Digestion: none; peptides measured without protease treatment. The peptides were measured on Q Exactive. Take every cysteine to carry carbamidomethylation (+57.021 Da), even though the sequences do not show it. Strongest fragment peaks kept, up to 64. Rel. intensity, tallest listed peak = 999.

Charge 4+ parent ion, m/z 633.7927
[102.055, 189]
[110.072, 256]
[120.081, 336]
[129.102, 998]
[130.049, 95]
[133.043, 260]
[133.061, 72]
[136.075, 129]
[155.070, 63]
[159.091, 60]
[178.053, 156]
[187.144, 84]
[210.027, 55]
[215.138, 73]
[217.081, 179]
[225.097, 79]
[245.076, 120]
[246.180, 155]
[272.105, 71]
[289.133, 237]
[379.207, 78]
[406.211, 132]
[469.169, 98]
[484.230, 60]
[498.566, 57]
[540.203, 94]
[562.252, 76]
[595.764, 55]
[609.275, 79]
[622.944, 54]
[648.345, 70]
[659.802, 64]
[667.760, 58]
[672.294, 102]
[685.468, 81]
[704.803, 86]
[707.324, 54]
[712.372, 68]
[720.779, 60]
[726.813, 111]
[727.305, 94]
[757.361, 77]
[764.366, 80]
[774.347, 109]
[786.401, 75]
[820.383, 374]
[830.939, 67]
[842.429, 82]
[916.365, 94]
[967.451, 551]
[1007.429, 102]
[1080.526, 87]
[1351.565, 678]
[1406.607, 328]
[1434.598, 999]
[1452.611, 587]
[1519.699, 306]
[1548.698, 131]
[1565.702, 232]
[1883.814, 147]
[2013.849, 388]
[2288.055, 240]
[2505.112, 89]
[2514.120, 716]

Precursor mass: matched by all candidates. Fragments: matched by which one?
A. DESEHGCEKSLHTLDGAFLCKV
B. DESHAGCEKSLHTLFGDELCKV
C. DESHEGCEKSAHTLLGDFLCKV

Chosen: B (DESHAGCEKSLHTLFGDELCKV). The number of matched b and y ions is 7 for A, 17 for B and 8 for C.

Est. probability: 0.99
Fragment assignments:
| m/z | ion |
|---|---|
| 1434.598 | b13-H2O |
| 1351.565 | b12 |
| 1452.611 | b13 |
| 967.451 | y8 |
| 2013.849 | b18 |
| 820.383 | y7 |
| 120.081 | imm. F |
| 133.043 | imm. C(cam) |
| 110.072 | imm. H |
| 2288.055 | y20 |
| 289.133 | internal CK |
| 1565.702 | b14 |
| 102.055 | imm. E |
| 217.081 | a2 |
| 246.180 | y2 |
| 406.211 | y3 |
| 245.076 | b2 |
| 726.813 | b13++ |
| 774.347 | b14-H2O++ |
| 1007.429 | b18++ |
| 469.169 | b4 |
| 540.203 | b5 |
| 1080.526 | y9 |
| 187.144 | internal TL-CO |
| 225.097 | internal SH |
| 215.138 | internal TL |
| 648.345 | y5 |
| 484.230 | y8++ |